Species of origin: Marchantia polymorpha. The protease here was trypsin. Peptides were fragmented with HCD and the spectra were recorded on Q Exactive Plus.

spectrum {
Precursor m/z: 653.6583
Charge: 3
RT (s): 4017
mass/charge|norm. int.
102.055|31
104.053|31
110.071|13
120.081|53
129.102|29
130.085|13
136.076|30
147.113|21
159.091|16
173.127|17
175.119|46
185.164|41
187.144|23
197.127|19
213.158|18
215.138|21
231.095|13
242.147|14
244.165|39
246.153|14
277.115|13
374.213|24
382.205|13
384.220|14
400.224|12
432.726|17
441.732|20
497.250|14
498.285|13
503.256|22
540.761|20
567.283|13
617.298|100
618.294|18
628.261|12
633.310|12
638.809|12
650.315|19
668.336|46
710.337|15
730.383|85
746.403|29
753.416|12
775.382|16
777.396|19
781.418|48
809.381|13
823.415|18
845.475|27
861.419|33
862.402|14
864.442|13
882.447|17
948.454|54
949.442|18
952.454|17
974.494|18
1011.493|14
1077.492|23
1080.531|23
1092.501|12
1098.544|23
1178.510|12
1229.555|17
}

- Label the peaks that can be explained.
  175.12	y1 +R
246.15	y2 +A
374.21	y3 +Q
503.26	y4 +E
617.30	y5 +N
730.38	y6 +L
861.42	y7 +M
948.45	y8 +S
1077.49	y9 +E
567.28	b5
668.34	b6 +T
781.42	b7 +L
441.73	b8++ +T
1011.49	b9 +E
1098.54	b10 +S
650.32	b6-H2O
382.21	b7-H2O++
864.44	b8-H2O
432.73	b8-H2O++
497.25	b9-H2O++
1080.53	b10-H2O
540.76	b10-H2O++
187.14	internal TL-CO
197.13	internal TL-H2O
215.14	internal TL
231.10	internal TE
102.06	imm(E)
104.05	imm(M)

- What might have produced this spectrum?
  DRPPTTLTESMLNEQAR
Confidence in the match: very high, 99%
Close rivals: none

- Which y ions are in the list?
  y1, y2, y3, y4, y5, y6, y7, y8 and y9.

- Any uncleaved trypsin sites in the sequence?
  No, none.